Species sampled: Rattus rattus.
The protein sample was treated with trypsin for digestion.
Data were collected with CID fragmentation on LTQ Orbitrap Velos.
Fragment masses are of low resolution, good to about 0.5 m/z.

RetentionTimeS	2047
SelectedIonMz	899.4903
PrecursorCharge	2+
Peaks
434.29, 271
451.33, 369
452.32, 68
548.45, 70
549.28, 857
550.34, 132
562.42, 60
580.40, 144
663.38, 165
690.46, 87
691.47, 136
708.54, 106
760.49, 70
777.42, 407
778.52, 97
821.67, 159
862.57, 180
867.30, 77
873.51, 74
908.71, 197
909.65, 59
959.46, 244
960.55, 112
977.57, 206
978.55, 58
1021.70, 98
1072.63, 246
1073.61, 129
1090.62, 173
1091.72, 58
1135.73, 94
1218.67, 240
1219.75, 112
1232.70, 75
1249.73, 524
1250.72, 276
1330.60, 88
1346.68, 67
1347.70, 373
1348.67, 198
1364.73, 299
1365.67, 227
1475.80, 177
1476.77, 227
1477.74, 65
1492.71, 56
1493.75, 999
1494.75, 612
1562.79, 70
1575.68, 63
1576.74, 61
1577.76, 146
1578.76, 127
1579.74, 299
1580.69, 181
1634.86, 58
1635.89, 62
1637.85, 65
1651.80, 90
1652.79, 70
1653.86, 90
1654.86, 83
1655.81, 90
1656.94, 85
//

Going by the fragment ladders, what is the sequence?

The precursor has m/z 899.4903 and charge 2+, which gives a neutral mass of 1796.966 Da.

The y series is read from the C-terminus and starts from water plus a proton (19.018):
y1 451.33: +432.31 = K(+304.21)
y2 580.40: +129.07 = E
y3 708.54: +128.14 = Q
y4 821.67: +113.13 = L/I
y5 908.71: +87.04 = S
y6 1021.70: +112.99 = L/I
y7 1135.73: +114.03 = N
y8 1249.73: +114.00 = N
y9 1364.73: +115.00 = D
Intact peptide (MH+) less the final y ion: 433.24 = E with the terminal +304.21

b ladder, read from the N-terminal end, beginning with a proton (1.007):
b1 434.29: +433.28 = E with the terminal +304.21
b2 549.28: +114.99 = D
b3 663.38: +114.10 = N
b4 777.42: +114.04 = N
b6 977.57: +200.15 = perhaps A + E, or L/I + S, or T + V (order unknown)
b7 1090.62: +113.05 = L/I
b8 1218.67: +128.05 = Q
b9 1347.70: +129.03 = E
Subtract the last b ion from the whole peptide (MH+, less water): 432.26 = K(+304.21)

The matched sequence, [iTRAQ8plex]-EDNNLSLQEK[iTRAQ8plex], has a theoretical mass of 1796.973 Da. Telling L from I takes more than these masses.

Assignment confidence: confident, 99%
Peak assignments:
549.28,b2
1249.73,y8
777.42,b4
1347.70,b9
451.33,y1
1364.73,y9
1250.72,y8+i
434.29,b1
1072.63,b7-H2O
959.46,b6-H2O
1218.67,b8
1365.67,y9+i
977.57,b6
1348.67,b9+i
908.71,y5
1090.62,b7
663.38,b3
821.67,y4
580.40,y2
691.47,y3-NH3
550.34,b2+i
1219.75,b8+i
708.54,y3
1021.70,y6
778.52,b4+i
1135.73,y7
1330.60,b9-NH3
690.46,y3-H2O
1232.70,y8-NH3
873.51,b5-NH3
760.49,b4-NH3
452.32,y1+i
1346.68,y9-H2O
562.42,y2-H2O
909.65,y5+i
978.55,b6+i
1091.72,b7+i